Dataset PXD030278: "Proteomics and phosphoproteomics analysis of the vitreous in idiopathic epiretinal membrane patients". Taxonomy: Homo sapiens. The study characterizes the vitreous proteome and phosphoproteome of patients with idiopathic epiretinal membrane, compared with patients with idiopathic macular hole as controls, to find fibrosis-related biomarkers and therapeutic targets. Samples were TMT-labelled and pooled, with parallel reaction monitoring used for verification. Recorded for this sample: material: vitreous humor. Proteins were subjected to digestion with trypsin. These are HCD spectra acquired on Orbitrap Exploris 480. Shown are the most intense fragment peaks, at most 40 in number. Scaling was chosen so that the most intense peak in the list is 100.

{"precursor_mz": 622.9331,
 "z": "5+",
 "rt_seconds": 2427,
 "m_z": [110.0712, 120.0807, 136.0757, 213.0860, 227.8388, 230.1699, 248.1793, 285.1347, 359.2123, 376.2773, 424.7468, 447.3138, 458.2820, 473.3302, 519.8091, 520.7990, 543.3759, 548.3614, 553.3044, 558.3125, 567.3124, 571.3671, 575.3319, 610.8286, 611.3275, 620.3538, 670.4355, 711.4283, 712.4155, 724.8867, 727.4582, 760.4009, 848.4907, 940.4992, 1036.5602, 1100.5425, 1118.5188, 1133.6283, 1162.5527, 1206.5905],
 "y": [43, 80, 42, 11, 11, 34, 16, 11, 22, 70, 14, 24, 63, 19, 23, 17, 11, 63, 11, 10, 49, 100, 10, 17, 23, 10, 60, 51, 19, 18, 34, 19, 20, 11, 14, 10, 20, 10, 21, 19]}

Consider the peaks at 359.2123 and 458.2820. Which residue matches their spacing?
The spacing comes out at 99.0697. That corresponds to valine (V), residue mass 99.0684.

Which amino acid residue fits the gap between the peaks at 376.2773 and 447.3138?
They sit 71.0365 apart, and that matches alanine (A) (residue mass 71.0371).

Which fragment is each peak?
y1 +K[TMT6plex] 376.2773, y2 +A 447.3138, y3 +T 548.3614, y4 +Y 711.4283, y5 +H 848.4907, y5(2+) 424.7468, y7 +ST 1036.5602, y8 +P 1133.6283, y8(2+) 567.3124, y9(2+) +S 610.8286, y11(2+) +DL 724.8867, y12(2+) +A 760.4009, b1 +[TMT6plex]-E 359.2123, b2 +V 458.2820, b3 +I 571.3671, b4 +V 670.4355, b5 +G 727.4582, y8-H2O(2+) 558.3125, a3 543.3759, PD internal 213.0860, imm(H) 110.0712, imm(Y) 136.0757, intact tag 230.1699, y9(2+) iso1 611.3275

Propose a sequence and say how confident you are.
{"[TMT6plex]-EVIVGPDTTSYSLADLSPSTHYTAK[TMT6plex]": 0.99}

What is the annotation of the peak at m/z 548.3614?
The peak at m/z 548.3614 is the ion y3, which here means the last 3 residues (TAK), charge 1+.

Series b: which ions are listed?
b1, b2, b3, b4 and b5.